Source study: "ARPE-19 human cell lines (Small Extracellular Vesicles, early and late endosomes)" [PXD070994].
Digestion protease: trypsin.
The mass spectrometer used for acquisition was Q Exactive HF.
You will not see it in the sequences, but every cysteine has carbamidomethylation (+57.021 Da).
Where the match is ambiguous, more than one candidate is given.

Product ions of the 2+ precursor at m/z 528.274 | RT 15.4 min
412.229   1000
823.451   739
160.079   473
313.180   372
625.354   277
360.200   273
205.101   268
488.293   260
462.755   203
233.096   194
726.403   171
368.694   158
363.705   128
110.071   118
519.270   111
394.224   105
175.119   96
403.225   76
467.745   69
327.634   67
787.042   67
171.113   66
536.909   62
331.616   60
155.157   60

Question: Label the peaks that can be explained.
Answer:
175.119: y1
360.200: y3
488.293: y4
625.354: y5
313.180: y5++
726.403: y6
363.705: y6++
823.451: y7
412.229: y7++
462.755: y8++
233.096: b2
403.225: y7-H2O++
205.101: a2
519.270: precursor-H2O++
110.071: imm(H)

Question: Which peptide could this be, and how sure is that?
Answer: MTPTHKGQR
Match confidence: very strong

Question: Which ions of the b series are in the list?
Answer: b2.

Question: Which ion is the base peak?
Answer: The ion y7++ accounts for m/z 412.229: the last 7 residues (PTHKGQR), charge 2+.

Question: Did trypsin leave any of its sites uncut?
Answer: The number of missed sites is 1: after K6.